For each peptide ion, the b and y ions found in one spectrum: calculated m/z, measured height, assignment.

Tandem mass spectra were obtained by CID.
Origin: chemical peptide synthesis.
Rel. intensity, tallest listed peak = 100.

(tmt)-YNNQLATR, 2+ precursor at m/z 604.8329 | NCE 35
175.119 11 y1+
230.648 41 y4++
276.167 11 y2+
347.204 13 y3+
393.234 40 b1+
408.720 3 y7++
460.288 17 y4+
507.276 41 b2+
588.346 100 y5+
621.319 19 b3+
702.389 24 y6+
749.378 76 b4+
816.432 64 y7+
862.462 74 b5+
933.499 74 b6+
1034.547 61 b7+

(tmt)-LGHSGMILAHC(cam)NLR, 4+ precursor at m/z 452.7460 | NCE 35
175.119 6 y1+
257.462 1 y6+++
269.171 38 b3++
281.642 5 y4++
288.203 4 y2+
312.687 22 b4++
341.198 15 b5++
343.254 5 b1+
350.171 56 y5++
376.532 7 y9+++
385.690 13 y6++
395.539 9 y10+++
400.276 41 b2+
402.246 30 y3+
406.718 27 b6++
416.236 14 b10+++
424.550 8 y11+++
442.232 17 y7++
463.260 32 b7++
469.579 5 b11+++
470.236 4 y12+++
489.243 4 y13+++
498.774 26 y8++
507.594 7 b12+++
519.802 28 b8++
537.335 18 b3+
545.288 16 b13+++
555.321 34 b9++
562.277 100 y4+
564.294 28 y9++
592.805 44 y10++
623.850 2 b10++
624.367 2 b4+
636.321 89 y11++
681.388 1 b5+
699.336 21 y5+
760.887 1 b12++
770.373 12 y6+
812.429 1 b6+
883.457 5 y7+

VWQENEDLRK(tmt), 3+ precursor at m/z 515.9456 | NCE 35
266.692 1 y2++
286.155 23 b2+
323.234 24 y3++
376.276 5 y1+
380.748 3 y4++
414.214 5 b3+
445.269 4 y5++
502.290 15 y6++
543.256 3 b4+
566.812 36 y7++
585.781 2 b9++
630.841 100 y8++
645.461 2 y3+
723.881 11 y9++
901.369 4 b7+

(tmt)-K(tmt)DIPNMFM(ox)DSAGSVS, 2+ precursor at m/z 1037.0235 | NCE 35
587.428 10 b1+
652.875 10 b7++
702.455 100 b2+
726.393 12 b8++
769.303 3 y8+
783.907 73 b9++
815.539 58 b3+
827.423 36 b10++
862.941 43 b11++
891.452 31 b12++
912.592 7 b4+
916.372 6 y9+
934.968 78 b13++
984.502 42 b14++
1026.635 3 b5+
1157.675 18 b6+
1258.508 19 y12+
1304.744 15 b7+
1371.592 13 y13+
1451.779 4 b8+
1566.806 6 b9+
1653.838 1 b10+

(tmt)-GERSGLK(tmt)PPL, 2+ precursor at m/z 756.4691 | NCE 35
229.155 7 y2+
287.192 2 b1+
326.207 29 y3+
416.234 5 b2+
470.805 2 y7++
548.856 32 y8++
572.335 12 b3+
593.869 100 b7++
613.377 2 y9++
642.395 28 b8++
659.367 3 b4+
683.465 12 y4+
690.922 9 b9++
716.389 3 b5+
796.549 1 y5+
829.473 10 b6+
853.571 6 y6+
940.603 10 y7+
1096.704 5 y8+
1186.731 52 b7+
1283.784 4 b8+

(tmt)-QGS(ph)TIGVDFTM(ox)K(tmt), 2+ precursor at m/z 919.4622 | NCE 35
358.229 15 b1+
376.276 29 y1+
415.250 11 b2+
523.311 7 y2+
578.318 2 y8++
582.249 2 b3+
624.359 9 y3+
628.842 2 y9++
683.296 2 b4+
712.341 3 y10++
740.851 1 y11++
771.427 100 y4+
796.380 29 b5+
853.402 13 b6+
886.454 50 y5+
952.470 25 b7+
985.523 10 y6+
1042.544 65 y7+
1067.497 69 b8+
1155.628 21 y8+
1214.566 7 b9+
1256.676 58 y9+
1315.613 2 b10+
1423.674 2 y10+
1462.649 4 b11+
1480.696 6 y11+

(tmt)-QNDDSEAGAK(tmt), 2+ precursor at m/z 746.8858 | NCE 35
358.229 11 b1+
376.276 20 y1+
396.227 2 y6++
447.313 4 y2+
453.740 4 y7++
472.272 5 b2+
504.334 16 y3+
511.254 3 y8++
568.275 2 y9++
575.371 46 y4+
587.299 73 b3+
702.326 100 b4+
704.414 15 y5+
789.358 4 b5+
791.446 83 y6+
906.473 53 y7+
918.400 23 b6+
989.437 14 b7+
1021.500 6 y8+
1046.459 5 b8+
1117.496 13 b9+
1135.543 17 y9+

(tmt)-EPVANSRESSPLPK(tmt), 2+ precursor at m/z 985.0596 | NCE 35
359.213 8 b1+
376.276 79 y1+
456.266 3 b2+
473.328 29 y2+
492.277 2 b7++
555.334 3 b3+
556.799 4 b8++
571.840 14 y8++
586.413 73 y3+
600.315 6 b9++
615.356 4 y9++
626.371 7 b4+
643.831 19 b10++
672.378 10 y10++
683.465 10 y4+
692.357 5 b11++
707.896 7 y11++
740.414 7 b5+
748.899 5 b12++
757.430 10 y12++
770.497 10 y5+
797.425 100 b13++
805.957 15 y13++
827.446 31 b6+
857.529 11 y6+
986.572 1 y7+
1112.590 8 b8+
1142.673 3 y8+
1199.622 5 b9+
1229.705 3 y9+
1286.654 6 b10+
1343.748 4 y10+
1383.707 14 b11+
1414.785 3 y11+
1496.791 5 b12+
1513.854 3 y12+
1593.843 10 b13+
1610.906 6 y13+

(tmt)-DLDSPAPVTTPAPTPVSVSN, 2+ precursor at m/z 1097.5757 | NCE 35
345.197 8 b1+
406.193 3 y4+
458.281 2 b2+
573.308 11 b3+
602.314 12 y6+
660.340 12 b4+
703.362 1 y7+
757.393 2 b5+
800.415 28 y8+
828.430 41 b6+
871.452 4 y9+
925.483 11 b7+
968.505 93 y10+
1024.551 59 b8+
1069.552 52 y11+
1125.599 35 b9+
1170.600 47 y12+
1226.647 100 b10+
1269.668 2 y13+
1323.699 2 b11+
1366.721 32 y14+
1394.736 33 b12+
1534.811 8 y16+
1592.837 14 b14+
1621.843 3 y17+
1788.958 14 b16+
1849.954 4 y19+

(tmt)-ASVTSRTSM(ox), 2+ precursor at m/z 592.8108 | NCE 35
301.207 20 b1+
416.248 20 b6++
466.772 20 b7++
487.308 40 b3+
510.234 100 y4+
884.414 20 y8+